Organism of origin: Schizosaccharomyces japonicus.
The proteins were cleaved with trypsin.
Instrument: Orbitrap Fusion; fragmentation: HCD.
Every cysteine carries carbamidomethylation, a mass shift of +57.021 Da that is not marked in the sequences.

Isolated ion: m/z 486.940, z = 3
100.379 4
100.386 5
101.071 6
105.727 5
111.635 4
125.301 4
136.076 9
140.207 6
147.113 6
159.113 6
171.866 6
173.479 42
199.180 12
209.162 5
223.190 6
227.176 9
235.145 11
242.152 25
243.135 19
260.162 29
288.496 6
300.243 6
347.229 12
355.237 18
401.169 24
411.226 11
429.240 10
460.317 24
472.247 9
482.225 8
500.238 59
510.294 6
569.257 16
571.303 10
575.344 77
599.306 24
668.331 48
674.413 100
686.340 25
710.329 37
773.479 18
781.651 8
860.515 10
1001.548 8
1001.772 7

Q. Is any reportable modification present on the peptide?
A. No, none to report.

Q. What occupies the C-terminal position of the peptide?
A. It is lysine (K).

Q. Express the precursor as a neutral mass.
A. That works out to 1457.798 Da: (m/z − 1.00728) × 3.

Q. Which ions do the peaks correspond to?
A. {"147.113": "y(1)", "347.229": "y(3)", "401.169": "PTSD internal", "429.240": "VDLT internal", "460.317": "y(4)", "472.247": "a(5)", "482.225": "b(5)-H2O", "500.238": "b(5)", "575.344": "y(5)", "599.306": "b(6)", "668.331": "b(7)-H2O", "674.413": "y(6)", "686.340": "b(7)", "773.479": "y(7)", "860.515": "y(8)"}

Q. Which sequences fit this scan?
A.
  VPTSDVSVVDLTVK (very strong, 99%)

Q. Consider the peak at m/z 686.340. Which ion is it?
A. The ion b(7) gives the peak at m/z 686.340; it corresponds to the first 7 residues (VPTSDVS), charge 1+.

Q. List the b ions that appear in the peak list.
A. b5, b6 and b7.

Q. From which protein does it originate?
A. Glyceraldehyde-3-phosphate dehydrogenase (SJAG_06621, T0S2Y8), residues 235 to 248 (other genes whose proteins hold it: 2).